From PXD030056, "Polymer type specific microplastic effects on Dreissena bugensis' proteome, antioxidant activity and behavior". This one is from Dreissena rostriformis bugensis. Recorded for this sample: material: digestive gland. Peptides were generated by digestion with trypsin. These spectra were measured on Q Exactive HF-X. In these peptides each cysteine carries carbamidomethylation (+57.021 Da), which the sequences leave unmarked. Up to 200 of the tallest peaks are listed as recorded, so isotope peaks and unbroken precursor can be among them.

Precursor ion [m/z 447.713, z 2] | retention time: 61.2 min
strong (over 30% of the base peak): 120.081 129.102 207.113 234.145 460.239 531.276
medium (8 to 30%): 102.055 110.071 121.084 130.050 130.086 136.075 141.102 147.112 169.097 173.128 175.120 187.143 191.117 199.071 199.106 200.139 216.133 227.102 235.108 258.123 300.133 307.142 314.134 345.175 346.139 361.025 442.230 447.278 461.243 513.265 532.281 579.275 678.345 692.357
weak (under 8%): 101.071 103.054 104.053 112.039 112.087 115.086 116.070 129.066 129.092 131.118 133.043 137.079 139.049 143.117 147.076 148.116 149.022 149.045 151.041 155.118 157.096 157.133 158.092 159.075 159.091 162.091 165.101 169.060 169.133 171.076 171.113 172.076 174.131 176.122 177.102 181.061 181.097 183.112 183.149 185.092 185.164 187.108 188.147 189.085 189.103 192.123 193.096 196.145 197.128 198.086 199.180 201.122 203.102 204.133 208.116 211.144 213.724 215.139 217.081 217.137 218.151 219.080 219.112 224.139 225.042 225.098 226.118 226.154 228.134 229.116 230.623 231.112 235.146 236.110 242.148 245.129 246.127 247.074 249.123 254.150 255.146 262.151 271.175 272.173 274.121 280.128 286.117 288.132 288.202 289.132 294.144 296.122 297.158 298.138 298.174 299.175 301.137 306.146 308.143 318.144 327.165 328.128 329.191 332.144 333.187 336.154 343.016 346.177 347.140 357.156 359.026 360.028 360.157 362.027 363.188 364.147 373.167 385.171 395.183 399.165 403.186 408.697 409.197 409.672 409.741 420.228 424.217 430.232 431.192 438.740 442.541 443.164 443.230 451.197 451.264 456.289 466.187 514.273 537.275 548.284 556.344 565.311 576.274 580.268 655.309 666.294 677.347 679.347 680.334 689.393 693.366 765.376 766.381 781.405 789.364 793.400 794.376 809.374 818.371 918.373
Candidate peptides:
* [Acetyl]-SSFAPESK (prob. 0.99)
Modified residues: acetylation on the N-terminus | Molecular formula: C39H59N9O15 | Monoisotopic mass: 893.4131 Da | Share of listed intensity explained: 58% | Bond coverage: 7 of 7 | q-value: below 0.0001 | Protein match: Xylose isomerase (DPMN_174954, A0A9D4E4B6) | Residues: 2-9 | Neutral mass: 893.411 Da | Order taken from the database: none
Peak assignments: a1 (102.055), immonium F (120.081), immonium F iso1 (121.084), y1-18 (129.102), b1 (130.050), y1-17 (130.086), internal-AP-28 (141.102), y1 (147.112), y1 iso1 (148.116), internal-AP (169.097), a2 (189.085), internal-FA-28 (191.117), b2-18 (199.071), internal-PE-28 (199.106), internal-SF-28 (207.113), internal-SF-28 iso1 (208.116), y2-18 (216.133), b2 (217.081), y2-18 iso1 (217.137), internal-FA (219.112), internal-PE (227.102), y4(2+) (230.623), y2 (234.145), internal-SF (235.108), y2 iso1 (235.146), internal-SF iso1 (236.110), internal-APE-18 (280.128), internal-SFA-18 (288.132), internal-PES-18 (296.122), internal-APE (298.138), internal-SFA (306.146), internal-PES (314.134), a3 (336.154), y3-18 (345.175), b3-18 (346.139), y3-18 iso1 (346.177), b3-18 iso1 (347.140), y3 (363.188), b3 (364.147), internal-APES (385.171), y4-18 (442.230), y4-18 iso1 (443.230), y4 (460.239), y4 iso1 (461.243), y5-18 (513.265), y5 (531.276), y5 iso1 (532.281), y6 (678.345), y6 iso1 (679.347), y7 (765.376), y7 iso1 (766.381)